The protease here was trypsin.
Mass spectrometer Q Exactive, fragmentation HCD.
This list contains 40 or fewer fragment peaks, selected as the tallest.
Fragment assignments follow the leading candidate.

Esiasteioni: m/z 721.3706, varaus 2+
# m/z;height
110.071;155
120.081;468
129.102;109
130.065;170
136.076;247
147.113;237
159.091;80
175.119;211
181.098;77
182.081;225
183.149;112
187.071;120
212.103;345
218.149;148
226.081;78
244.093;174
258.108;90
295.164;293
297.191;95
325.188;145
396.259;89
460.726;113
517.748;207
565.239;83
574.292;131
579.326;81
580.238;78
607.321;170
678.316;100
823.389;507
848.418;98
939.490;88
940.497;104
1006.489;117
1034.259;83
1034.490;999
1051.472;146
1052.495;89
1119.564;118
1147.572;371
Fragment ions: 182.081 [y1 +Y], 295.164 [y2 +L], 187.071 [b2 +AD], 258.108 [b3 +A], 607.321 [b6 +VLH], 823.389 [b8 +DT], 460.726 [b9^2 +P], 1034.490 [b10 +N], 517.748 [b10^2], 1147.572 [b11 +I], 574.292 [b11^2], 579.326 [a6], 1006.489 [a10], 212.103 [internal PN], 325.188 [internal PNI], 110.071 [H immonium], 136.076 [Y immonium]
Plausible peptides:
1. ADAVLHDTPNILY: very strong, 99%
PTMs: none | Explained intensity: 59% | Backbone bonds with an ion: 8 of 12 | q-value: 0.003 | Peptide ends: one end was not made by the enzyme | Residues whose order the peaks leave open: A1-D2, V4-H6, D7-T8